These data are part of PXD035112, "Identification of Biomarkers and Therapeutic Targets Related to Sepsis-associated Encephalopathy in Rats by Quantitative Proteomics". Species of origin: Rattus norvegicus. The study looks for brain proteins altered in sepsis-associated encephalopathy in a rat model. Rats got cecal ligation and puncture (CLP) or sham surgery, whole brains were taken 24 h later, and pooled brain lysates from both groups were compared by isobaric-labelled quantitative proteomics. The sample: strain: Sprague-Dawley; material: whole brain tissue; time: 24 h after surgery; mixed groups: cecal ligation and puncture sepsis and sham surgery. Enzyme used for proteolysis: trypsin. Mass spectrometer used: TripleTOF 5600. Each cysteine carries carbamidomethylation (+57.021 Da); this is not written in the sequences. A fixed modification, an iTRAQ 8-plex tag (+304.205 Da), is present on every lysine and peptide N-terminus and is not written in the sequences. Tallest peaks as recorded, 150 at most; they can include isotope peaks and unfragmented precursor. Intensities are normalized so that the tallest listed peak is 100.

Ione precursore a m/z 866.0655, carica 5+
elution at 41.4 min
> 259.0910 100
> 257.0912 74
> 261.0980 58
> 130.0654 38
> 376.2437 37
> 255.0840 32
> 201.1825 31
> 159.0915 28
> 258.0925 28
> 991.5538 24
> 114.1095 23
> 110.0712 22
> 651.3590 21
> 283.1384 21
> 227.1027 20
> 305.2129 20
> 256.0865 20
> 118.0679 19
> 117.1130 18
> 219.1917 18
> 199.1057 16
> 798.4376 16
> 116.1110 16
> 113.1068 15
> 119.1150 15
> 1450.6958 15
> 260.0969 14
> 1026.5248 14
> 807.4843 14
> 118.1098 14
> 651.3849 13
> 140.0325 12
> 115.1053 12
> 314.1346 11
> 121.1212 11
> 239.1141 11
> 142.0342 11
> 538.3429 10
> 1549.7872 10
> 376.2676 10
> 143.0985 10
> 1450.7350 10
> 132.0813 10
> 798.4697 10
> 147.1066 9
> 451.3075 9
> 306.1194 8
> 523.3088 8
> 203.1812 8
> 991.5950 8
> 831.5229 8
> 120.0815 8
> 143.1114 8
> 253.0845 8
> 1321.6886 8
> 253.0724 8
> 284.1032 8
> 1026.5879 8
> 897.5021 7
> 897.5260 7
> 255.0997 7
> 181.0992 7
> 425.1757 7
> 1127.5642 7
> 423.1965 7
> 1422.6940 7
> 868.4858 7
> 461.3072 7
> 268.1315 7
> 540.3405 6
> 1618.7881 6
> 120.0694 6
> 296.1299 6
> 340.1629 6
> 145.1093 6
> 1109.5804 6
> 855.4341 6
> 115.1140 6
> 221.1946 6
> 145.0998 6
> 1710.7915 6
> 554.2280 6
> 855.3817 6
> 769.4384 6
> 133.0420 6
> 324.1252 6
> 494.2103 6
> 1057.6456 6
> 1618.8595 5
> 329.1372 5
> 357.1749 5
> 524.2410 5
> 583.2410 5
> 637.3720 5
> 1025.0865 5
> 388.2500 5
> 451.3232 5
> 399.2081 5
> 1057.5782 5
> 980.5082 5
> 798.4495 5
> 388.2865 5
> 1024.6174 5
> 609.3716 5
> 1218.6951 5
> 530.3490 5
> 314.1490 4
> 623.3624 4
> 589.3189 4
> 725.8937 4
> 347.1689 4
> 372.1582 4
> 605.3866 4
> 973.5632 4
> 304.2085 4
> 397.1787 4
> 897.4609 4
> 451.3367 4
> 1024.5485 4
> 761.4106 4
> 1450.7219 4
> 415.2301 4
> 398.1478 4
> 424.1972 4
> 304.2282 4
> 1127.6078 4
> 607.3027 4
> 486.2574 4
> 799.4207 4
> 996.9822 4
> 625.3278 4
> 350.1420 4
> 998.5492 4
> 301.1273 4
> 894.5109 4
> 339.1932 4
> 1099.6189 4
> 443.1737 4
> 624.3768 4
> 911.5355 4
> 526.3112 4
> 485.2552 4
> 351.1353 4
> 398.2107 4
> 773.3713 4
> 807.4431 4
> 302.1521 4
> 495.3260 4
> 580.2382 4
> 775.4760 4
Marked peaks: 451.3232 y1 +K, 538.3429 y2 +S, 807.4843 y5 +PTA, 894.5109 y6 +S, 991.5538 y7 +P, 911.5355 y12++, 376.2437 b1 +A, 523.3088 b2 +F, 651.3849 b3 +Q, 798.4495 b4 +F, 897.5021 b5 +V, 1127.6078 b7 +ET, 1321.6886 b9 +HG, 1450.7350 b10 +E, 1549.7872 b11 +V, 973.5632 y7-H2O, 1109.5804 b7-H2O, 495.3260 a2, 110.0712 imm. H, 133.0420 imm. C(cam), 159.0915 imm. W, 305.2129 intact tag, 113.1068 tag reporter, 114.1095 tag reporter, 115.1053 tag reporter, 115.1140 tag reporter, 116.1110 tag reporter, 117.1130 tag reporter, 118.1098 tag reporter, 119.1150 tag reporter, 121.1212 tag reporter
Peptide call: AFQFVETHGEVCPANWTPESPTIKPSPTASK
Estimated confidence: 90%
Close rivals: none found
Modified residues: only the fixed ones
Chemical formula: C174[13C]21H301N48[15N]3O57S
Mass error: +8.1 ppm
Matched intensity: 25%
Bond coverage: 15 of 30
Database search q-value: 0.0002
From protein: Thioredoxin-dependent peroxide reductase, mitochondrial (Prdx3, Q9Z0V6)
Species: Rattus norvegicus
Observed mass: 4325.291 Da
Order taken from the database: E6-T7, H8-G9, C12-E19, S20-K24, P27-A29